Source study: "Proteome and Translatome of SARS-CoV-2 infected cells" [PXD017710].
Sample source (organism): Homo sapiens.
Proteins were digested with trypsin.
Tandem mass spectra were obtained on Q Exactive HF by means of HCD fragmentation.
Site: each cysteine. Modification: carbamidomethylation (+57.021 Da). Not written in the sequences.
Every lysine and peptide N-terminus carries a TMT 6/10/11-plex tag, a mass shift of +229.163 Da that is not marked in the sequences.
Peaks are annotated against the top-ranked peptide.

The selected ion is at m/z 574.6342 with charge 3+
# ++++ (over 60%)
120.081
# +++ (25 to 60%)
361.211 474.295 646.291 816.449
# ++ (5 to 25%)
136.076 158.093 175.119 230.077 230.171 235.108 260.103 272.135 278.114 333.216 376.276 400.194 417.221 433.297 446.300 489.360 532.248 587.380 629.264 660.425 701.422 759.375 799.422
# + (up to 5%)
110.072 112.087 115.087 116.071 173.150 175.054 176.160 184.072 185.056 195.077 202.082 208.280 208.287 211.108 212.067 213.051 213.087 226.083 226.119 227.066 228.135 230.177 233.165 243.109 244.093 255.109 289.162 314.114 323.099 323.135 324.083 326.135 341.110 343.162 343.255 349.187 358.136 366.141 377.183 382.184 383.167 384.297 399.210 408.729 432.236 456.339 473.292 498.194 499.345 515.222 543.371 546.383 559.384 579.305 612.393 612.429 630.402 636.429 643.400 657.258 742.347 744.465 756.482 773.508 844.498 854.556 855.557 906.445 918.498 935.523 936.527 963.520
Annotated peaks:
175.119: y1
289.162: y2
417.221: y3
532.248: y4
646.291: y5
759.375: y6
906.445: y7
361.211: b1
474.295: b2
587.380: b3
701.422: b4
816.449: b5
963.520: b6
158.093: y1-NH3
272.135: y2-NH3
399.210: y3-H2O
400.194: y3-NH3
515.222: y4-NH3
629.264: y5-NH3
742.347: y6-NH3
799.422: b5-NH3
333.216: a1
446.300: a2
559.384: a3
935.523: a6
202.082: ND-CO internal
228.135: LN internal
230.077: ND internal
243.109: QN internal
244.093: DQ internal
343.162: LND internal
358.136: NDQ internal
112.087: imm. R-NH3
120.081: imm. F
230.171: whole tag
ID: MLLNDFLNDQNR, almost certain
Modifications: only the fixed ones
Precursor error: +2.2 ppm
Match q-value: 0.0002
Source protein: Hydroxymethylglutaryl-CoA synthase, cytoplasmic (HMGCS1, Q01581)
Residues: 278-289
Precursor neutral mass: 1720.881 Da
Stretches of unproven order: none